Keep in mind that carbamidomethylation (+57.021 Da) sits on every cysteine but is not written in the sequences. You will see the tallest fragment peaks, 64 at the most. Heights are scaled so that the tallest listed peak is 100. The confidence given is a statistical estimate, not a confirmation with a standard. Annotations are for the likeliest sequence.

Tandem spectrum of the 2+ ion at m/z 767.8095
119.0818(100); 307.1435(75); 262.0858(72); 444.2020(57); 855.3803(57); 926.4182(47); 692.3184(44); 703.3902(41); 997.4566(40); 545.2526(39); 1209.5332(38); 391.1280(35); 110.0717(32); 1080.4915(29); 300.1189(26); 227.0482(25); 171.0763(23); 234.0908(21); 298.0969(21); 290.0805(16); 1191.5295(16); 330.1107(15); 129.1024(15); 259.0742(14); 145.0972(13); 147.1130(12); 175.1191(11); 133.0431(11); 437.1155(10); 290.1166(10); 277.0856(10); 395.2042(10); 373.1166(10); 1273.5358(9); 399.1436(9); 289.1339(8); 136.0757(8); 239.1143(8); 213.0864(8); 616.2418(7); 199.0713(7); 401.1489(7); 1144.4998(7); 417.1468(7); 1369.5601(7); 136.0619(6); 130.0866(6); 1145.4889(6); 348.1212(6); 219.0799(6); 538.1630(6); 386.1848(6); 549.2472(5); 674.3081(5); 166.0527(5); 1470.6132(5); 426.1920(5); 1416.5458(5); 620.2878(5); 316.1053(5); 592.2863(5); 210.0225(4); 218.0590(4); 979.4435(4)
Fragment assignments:
147.11,y1
307.14,y2
444.20,y3
545.25,y4
692.32,y5
855.38,y6
926.42,y7
997.46,y8
1144.50,y9
1273.54,y10
262.09,b2
391.13,b3
538.16,b4
129.10,y1-H2O
130.09,y1-NH3
289.13,y2-H2O
290.12,y2-NH3
426.19,y3-H2O
674.31,y5-H2O
979.44,y8-H2O
1080.49,y9-CH4SO
1209.53,y10-CH4SO
1369.56,y11-CH4SO
1416.55,y11-NH3
373.12,b3-H2O
616.24,b6-CH4SO
234.09,a2
219.08,internal M[Oxidation]A
239.11,internal TH
259.07,internal EM[Oxidation]-H2O
277.09,internal EM[Oxidation]
290.08,internal CE
298.10,internal HC
330.11,internal EM[Oxidation]A-H2O
348.12,internal EM[Oxidation]A
386.18,internal FTH
399.14,internal THC
437.12,internal CEM[Oxidation]
549.25,internal YFTH
110.07,imm. H
133.04,imm. C(cam)
136.08,imm. Y
Top candidate: TCEM[Oxidation]AAYFTHCK, probability 0.99
Formula: C64H95N17O21S3 | Calculated monoisotopic mass: 1533.6051 Da | Share of listed intensity explained: 71% | Backbone bonds with an ion: 10 of 11 | Stretches of unproven order: T1-C2

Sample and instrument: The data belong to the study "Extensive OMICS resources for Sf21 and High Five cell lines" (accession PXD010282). The study covers Spodoptera frugiperda and Trichoplusia ni. Recorded for this sample: strain: Sf21; material: cells; extract: tryptic peptides, high pH reversed-phase prefractionated; method: MaxQuant Andromeda peak list, HCD FTMS. Proteolysis was carried out with trypsin. Fragments with a clear isotope pattern were recalculated as singly charged ions.